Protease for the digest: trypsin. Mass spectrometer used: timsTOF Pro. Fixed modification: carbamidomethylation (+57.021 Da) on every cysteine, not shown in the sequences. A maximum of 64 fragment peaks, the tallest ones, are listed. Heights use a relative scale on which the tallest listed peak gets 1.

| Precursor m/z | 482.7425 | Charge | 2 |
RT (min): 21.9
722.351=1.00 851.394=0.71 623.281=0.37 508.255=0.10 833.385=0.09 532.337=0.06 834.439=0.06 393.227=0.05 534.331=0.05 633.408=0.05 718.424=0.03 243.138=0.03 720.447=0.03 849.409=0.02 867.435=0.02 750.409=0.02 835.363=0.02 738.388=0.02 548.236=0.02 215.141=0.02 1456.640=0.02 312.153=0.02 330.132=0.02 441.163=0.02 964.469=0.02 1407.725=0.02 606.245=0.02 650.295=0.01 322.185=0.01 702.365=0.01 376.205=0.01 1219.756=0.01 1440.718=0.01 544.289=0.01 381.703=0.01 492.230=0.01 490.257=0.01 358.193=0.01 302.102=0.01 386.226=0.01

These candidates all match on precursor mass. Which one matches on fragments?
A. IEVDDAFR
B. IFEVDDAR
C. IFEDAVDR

(A)
Matched b and y ions by option: 6 for A, 1 for B and 1 for C.

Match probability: 99%
Annotation: y3 393.227, y4 508.255, y5 623.281, y6 722.351, y7 851.394, b2 243.138, y7-H2O 833.385, a2 215.141, int(DDA) 302.102, int(VDD) 330.132